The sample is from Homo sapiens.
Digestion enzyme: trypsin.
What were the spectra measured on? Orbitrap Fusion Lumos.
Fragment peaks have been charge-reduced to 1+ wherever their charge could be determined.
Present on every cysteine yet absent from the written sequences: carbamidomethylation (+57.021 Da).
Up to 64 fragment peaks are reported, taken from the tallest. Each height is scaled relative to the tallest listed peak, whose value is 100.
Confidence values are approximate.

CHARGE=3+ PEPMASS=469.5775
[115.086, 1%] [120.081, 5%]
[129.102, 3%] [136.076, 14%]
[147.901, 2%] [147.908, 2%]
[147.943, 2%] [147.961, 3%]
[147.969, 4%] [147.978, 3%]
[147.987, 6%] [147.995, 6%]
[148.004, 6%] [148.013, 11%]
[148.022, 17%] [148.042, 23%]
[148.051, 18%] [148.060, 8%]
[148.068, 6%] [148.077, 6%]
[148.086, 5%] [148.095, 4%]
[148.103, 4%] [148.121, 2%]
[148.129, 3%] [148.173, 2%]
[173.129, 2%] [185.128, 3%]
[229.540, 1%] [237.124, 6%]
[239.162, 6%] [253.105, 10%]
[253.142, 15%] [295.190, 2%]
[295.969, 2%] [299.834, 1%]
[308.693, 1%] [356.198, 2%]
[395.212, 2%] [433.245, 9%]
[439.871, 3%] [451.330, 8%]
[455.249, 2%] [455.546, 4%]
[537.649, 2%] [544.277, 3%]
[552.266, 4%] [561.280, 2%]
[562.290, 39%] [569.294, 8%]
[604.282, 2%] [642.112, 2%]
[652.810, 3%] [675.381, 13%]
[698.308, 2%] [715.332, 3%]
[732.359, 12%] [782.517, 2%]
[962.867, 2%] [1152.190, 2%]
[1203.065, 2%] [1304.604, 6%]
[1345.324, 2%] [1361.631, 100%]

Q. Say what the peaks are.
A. 185.128 -> y1; 433.245 -> y3; 562.290 -> y4; 455.249 -> b4; 569.294 -> b5; 732.359 -> b6; 561.280 -> b9(2+); 544.277 -> y4-18; 552.266 -> b5-17; 715.332 -> b6-17; 120.081 -> imm F; 136.076 -> imm Y

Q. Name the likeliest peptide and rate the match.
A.
1. K(+8.01)GNFNYIEFTR(+10.01) | 0.99

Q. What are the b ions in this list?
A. b4, b5, b6 and b9.